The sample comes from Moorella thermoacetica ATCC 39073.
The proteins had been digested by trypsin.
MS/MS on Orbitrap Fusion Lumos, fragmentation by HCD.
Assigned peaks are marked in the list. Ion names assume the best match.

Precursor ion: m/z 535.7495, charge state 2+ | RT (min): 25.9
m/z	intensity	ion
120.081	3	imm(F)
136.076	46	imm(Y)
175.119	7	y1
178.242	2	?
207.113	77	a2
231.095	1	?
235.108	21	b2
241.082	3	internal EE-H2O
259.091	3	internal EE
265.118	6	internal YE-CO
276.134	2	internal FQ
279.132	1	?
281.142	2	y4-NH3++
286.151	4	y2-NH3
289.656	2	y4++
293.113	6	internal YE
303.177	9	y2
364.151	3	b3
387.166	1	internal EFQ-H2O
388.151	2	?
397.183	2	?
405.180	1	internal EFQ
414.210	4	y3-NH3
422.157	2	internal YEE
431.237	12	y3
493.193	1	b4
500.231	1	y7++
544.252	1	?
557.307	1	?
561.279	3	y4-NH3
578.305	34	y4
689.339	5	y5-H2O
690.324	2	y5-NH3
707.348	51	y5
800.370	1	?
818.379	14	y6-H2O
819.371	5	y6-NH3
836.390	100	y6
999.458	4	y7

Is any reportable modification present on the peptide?
No modification to report.

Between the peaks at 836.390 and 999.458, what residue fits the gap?
The match is tyrosine (Y): gap 163.068, residue mass 163.063.

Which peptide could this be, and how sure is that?
#1 AYEEFQQR | firm, 99%